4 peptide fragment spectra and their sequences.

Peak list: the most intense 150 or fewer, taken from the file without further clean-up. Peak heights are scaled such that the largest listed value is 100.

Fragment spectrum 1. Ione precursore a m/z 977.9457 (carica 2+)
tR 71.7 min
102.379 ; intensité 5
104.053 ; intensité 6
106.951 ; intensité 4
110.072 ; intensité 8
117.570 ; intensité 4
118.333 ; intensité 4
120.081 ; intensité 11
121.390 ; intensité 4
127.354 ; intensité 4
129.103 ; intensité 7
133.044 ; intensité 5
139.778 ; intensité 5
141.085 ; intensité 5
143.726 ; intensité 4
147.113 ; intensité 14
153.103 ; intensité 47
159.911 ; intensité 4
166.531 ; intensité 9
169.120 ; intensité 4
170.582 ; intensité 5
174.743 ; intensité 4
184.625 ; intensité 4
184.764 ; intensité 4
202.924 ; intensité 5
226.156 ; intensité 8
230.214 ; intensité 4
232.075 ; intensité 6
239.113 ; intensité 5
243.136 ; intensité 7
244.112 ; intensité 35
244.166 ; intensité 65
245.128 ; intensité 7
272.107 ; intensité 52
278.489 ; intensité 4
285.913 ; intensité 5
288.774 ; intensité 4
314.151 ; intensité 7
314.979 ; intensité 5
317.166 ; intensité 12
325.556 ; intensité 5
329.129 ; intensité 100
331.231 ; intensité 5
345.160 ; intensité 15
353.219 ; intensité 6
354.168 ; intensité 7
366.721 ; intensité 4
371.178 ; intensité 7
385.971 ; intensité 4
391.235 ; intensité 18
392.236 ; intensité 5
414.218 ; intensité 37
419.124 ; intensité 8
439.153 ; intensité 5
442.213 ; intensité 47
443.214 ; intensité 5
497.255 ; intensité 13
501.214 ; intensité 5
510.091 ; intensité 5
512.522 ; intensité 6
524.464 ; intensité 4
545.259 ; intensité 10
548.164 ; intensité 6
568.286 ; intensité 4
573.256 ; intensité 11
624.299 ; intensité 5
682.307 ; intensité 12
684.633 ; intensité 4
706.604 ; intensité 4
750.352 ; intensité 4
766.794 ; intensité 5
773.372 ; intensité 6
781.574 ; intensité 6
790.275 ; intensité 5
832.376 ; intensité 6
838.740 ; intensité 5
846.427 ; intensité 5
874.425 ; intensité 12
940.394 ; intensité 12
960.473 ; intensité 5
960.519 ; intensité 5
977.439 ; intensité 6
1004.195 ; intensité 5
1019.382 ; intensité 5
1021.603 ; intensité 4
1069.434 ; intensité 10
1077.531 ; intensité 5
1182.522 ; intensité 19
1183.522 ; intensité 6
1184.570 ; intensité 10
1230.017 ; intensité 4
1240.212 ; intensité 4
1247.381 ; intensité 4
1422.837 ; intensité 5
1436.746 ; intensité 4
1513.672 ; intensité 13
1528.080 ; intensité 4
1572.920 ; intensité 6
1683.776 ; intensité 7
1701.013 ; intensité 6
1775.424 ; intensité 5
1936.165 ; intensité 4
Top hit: (+43.01)-PMGIMSILEEEC(+57.02)MFPK
Confidence: 0.99
Peak annotations: 147.113 -> y_1; 244.166 -> y_2; 391.235 -> y_3; 682.307 -> y_5; 940.394 -> y_7; 1069.434 -> y_8; 1182.522 -> y_9; 1513.672 -> y_12; 1683.776 -> y_14; 272.107 -> b_2; 329.129 -> b_3; 442.213 -> b_4; 573.256 -> b_5; 773.372 -> b_7; 129.103 -> y_1-H2O; 226.156 -> y_2-H2O; 244.112 -> a_2; 414.218 -> a_4; 545.259 -> a_5; 243.136 -> internal LE; 245.128 -> internal FP; 419.124 -> internal EEC(+57.02); 548.164 -> internal EEEC(+57.02); 104.053 -> immonium M; 120.081 -> immonium F; 133.044 -> immonium C(cam); 392.236 -> y_3 13C; 443.214 -> b_4 13C; 1183.522 -> y_9 13C

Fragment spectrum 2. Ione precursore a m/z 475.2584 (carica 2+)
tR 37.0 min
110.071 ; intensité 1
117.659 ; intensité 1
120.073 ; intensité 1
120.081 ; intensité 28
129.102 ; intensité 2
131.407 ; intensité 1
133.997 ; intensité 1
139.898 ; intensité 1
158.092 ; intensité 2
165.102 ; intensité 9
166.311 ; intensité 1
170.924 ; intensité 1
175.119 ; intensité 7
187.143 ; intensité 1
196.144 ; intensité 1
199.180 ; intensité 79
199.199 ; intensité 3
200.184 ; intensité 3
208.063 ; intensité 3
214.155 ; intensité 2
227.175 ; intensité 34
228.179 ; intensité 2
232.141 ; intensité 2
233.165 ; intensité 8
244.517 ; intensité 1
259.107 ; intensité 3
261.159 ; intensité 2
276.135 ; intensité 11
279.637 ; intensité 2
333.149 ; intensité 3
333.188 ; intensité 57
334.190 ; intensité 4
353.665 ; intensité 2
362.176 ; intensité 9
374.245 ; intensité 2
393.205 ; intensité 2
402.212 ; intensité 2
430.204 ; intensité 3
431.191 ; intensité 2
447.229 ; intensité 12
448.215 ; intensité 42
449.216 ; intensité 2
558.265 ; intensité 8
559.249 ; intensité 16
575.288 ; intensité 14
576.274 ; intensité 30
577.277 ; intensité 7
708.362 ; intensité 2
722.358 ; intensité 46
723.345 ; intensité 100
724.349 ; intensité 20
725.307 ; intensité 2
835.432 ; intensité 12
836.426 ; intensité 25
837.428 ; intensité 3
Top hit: ILFQN(+0.98)TGR
Confidence: 0.98
Peak annotations: 175.119 -> y_1; 232.141 -> y_2; 333.188 -> y_3; 448.215 -> y_4; 576.274 -> y_5; 723.345 -> y_6; 362.176 -> y_6²⁺; 836.426 -> y_7; 227.175 -> b_2; 374.245 -> b_3; 158.092 -> y_1-NH3; 430.204 -> y_4-H2O; 431.191 -> y_4-NH3; 558.265 -> y_5-H2O; 559.249 -> y_5-NH3; 279.637 -> y_5-H2O²⁺; 353.665 -> y_6-NH3²⁺; 199.180 -> a_2; 233.165 -> internal LF-CO; 261.159 -> internal LF; 276.135 -> internal FQ; 120.081 -> immonium F; 200.184 -> a_2 13C; 228.179 -> b_2 13C; 334.190 -> y_3 13C; 449.216 -> y_4 13C; 577.277 -> y_5 13C; 724.349 -> y_6 13C; 837.428 -> y_7 13C

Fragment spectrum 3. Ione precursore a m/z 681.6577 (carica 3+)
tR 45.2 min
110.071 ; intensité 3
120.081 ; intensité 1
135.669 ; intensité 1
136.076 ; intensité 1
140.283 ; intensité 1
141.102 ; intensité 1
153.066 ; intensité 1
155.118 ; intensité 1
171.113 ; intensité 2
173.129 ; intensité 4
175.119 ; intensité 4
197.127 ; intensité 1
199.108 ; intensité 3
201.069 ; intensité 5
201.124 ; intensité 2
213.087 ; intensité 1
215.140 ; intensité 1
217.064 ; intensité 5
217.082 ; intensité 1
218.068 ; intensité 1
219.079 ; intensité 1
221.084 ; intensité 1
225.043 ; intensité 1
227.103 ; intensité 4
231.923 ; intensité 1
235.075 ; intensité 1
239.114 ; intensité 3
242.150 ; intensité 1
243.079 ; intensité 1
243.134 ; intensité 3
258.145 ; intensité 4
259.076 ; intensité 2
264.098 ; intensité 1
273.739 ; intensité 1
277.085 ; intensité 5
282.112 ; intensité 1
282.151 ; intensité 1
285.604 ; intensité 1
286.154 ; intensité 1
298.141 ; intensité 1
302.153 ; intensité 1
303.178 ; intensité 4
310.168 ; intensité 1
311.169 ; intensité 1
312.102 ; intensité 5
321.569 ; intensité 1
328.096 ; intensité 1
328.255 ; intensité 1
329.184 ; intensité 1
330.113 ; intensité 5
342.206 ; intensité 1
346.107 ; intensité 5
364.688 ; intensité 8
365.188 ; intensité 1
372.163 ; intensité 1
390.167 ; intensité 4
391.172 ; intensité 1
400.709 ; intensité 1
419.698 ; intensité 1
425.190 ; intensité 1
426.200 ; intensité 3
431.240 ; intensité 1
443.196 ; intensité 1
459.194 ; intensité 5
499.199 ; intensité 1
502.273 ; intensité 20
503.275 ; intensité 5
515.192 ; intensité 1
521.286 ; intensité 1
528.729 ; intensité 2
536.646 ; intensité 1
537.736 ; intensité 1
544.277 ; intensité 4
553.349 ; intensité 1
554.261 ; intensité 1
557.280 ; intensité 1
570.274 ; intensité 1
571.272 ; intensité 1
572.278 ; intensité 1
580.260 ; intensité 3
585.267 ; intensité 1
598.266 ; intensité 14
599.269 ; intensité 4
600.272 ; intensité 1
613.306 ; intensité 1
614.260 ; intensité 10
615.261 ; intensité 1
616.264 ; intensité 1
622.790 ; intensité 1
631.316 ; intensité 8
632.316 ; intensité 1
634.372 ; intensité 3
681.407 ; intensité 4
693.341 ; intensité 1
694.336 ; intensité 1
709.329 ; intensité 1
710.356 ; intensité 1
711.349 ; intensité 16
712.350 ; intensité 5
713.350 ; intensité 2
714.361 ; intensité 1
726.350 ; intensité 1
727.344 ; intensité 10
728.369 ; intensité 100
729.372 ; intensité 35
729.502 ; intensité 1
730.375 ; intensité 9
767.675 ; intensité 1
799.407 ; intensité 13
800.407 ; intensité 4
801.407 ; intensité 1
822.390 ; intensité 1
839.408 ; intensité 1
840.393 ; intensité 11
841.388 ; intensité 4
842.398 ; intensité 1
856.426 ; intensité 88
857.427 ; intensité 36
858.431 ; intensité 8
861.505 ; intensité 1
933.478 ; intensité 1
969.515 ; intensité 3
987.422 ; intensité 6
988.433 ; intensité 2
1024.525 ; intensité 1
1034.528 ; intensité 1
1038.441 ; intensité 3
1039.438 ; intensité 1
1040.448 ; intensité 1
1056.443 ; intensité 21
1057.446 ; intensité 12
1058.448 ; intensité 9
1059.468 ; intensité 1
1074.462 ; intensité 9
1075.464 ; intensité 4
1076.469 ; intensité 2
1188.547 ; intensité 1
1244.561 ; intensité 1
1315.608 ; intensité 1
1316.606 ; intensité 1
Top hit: HTEMVLEM(+15.99)SIGAPEAQQR
Confidence: 0.99
Peak annotations: 175.119 -> y_1; 303.178 -> y_2; 431.240 -> y_3; 502.273 -> y_4; 631.316 -> y_5; 728.369 -> y_6; 364.688 -> y_6²⁺; 799.407 -> y_7; 856.426 -> y_8; 969.515 -> y_9; 239.114 -> b_2; 499.199 -> b_4; 598.266 -> b_5; 711.349 -> b_6; 840.393 -> b_7; 987.422 -> b_8; 1074.462 -> b_9; 537.736 -> b_9²⁺; 1244.561 -> b_11; 622.790 -> b_11²⁺; 1315.608 -> b_12; 286.154 -> y_2-NH3; 613.306 -> y_5-H2O; 710.356 -> y_6-H2O; 839.408 -> y_8-NH3; 580.260 -> b_5-H2O; 693.341 -> b_6-H2O; 822.390 -> b_7-H2O; 1056.443 -> b_9-H2O; 528.729 -> b_9-H2O²⁺; 585.267 -> b_10-H2O²⁺; 570.274 -> a_5; 171.113 -> internal IG; 173.129 -> internal SI-CO; 199.108 -> internal PE-CO; 201.124 -> internal SI; 215.140 -> internal LE-CO; 217.064 -> internal M(+15.99)S-H2O; 227.103 -> internal PE; 235.075 -> internal M(+15.99)S; 242.150 -> internal IGA; 243.134 -> internal LE; 258.145 -> internal SIG; 259.076 -> internal EM(+15.99)-H2O; 277.085 -> internal EM(+15.99); 298.141 -> internal APE; 329.184 -> internal SIGA; 342.206 -> internal VLE; 390.167 -> internal LEM(+15.99); 426.200 -> internal PEAQ; 554.261 -> internal PEAQQ; 110.071 -> immonium H; 218.068 -> internal M(+15.99)S-H2O 13C; 365.188 -> y_6²⁺ 13C; 391.172 -> internal LEM(+15.99) 13C; 503.275 -> y_4 13C; 599.269 -> b_5 13C; 600.272 -> b_5 13C2; 632.316 -> y_5 13C; 712.350 -> b_6 13C; 713.350 -> b_6 13C2; 729.372 -> y_6 13C; 730.375 -> y_6 13C2; 800.407 -> y_7 13C; 801.407 -> y_7 13C2; 857.427 -> y_8 13C; 858.431 -> y_8 13C2; 988.433 -> b_8 13C; 1057.446 -> b_9-H2O 13C; 1058.448 -> b_9-H2O 13C2; 1075.464 -> b_9 13C; 1076.469 -> b_9 13C2; 1316.606 -> b_12 13C

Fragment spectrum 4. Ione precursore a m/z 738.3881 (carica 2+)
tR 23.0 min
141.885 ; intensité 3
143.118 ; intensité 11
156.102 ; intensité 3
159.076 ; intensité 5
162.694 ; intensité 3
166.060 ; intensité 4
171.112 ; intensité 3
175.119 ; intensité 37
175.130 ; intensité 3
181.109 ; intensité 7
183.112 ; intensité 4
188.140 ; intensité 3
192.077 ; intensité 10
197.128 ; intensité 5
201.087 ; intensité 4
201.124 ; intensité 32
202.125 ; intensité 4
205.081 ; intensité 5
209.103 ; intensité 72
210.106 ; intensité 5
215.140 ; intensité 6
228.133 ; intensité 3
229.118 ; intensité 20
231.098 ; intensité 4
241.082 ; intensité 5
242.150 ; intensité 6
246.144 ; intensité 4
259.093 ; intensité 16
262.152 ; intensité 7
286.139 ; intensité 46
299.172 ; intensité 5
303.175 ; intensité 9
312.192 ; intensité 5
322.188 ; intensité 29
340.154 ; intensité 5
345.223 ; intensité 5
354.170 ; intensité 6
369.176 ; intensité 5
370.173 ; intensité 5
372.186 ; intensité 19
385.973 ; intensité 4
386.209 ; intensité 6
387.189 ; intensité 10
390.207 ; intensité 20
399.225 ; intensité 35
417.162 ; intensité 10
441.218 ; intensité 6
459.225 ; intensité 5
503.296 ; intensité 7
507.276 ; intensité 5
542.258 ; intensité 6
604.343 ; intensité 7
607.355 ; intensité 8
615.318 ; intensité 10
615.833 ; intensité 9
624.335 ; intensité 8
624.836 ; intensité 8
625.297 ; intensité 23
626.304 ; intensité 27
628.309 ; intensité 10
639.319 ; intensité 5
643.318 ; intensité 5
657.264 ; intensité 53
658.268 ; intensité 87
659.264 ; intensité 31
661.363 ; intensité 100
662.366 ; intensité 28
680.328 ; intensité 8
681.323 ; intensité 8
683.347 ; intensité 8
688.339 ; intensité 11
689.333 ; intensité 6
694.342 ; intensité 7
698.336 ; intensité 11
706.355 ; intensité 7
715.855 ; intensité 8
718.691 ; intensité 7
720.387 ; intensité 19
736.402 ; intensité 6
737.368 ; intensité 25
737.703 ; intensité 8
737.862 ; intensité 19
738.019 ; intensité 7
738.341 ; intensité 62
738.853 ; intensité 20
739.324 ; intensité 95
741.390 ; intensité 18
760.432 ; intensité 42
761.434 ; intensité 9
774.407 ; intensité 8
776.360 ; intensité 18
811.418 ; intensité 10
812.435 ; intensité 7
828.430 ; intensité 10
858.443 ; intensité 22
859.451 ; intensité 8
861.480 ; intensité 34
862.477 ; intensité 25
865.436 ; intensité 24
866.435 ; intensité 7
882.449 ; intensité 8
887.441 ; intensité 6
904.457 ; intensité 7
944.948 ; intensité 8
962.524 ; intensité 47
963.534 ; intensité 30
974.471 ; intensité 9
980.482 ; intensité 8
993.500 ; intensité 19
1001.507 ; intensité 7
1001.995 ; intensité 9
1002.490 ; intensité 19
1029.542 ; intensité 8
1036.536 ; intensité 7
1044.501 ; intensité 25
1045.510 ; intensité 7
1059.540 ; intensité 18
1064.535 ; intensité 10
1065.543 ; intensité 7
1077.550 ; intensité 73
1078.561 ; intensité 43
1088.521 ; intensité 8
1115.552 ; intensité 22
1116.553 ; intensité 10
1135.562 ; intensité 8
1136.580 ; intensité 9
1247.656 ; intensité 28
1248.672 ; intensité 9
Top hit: DIK(+42.01)DTTVGTLSQR
Confidence: 0.90
Runners-up: (+42.01)-DIKDTTVGTLSQR (confidence 0.10)
These differ only in where the modification sits.
Peak annotations (first sequence): 175.119 -> y_1; 303.175 -> y_2; 390.207 -> y_3; 503.296 -> y_4; 604.343 -> y_5; 661.363 -> y_6; 760.432 -> y_7; 861.480 -> y_8; 962.524 -> y_9; 1077.550 -> y_10; 1247.656 -> y_11; 624.335 -> y_11²⁺; 229.118 -> b_2; 399.225 -> b_3; 1059.540 -> y_10-H2O; 615.318 -> y_11-H2O²⁺; 698.336 -> b_6-H2O; 201.124 -> a_2; 369.176 -> internal K(+42.01)DT-H2O; 387.189 -> internal K(+42.01)DT; 143.118 -> immonium K(ac); 202.125 -> a_2 13C; 624.836 -> y_11²⁺ 13C; 662.366 -> y_6 13C; 761.434 -> y_7 13C; 862.477 -> y_8 13C; 963.534 -> y_9 13C; 1078.561 -> y_10 13C

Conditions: organism=Homo sapiens. The protease here was trypsin. Fragmentation used: HCD.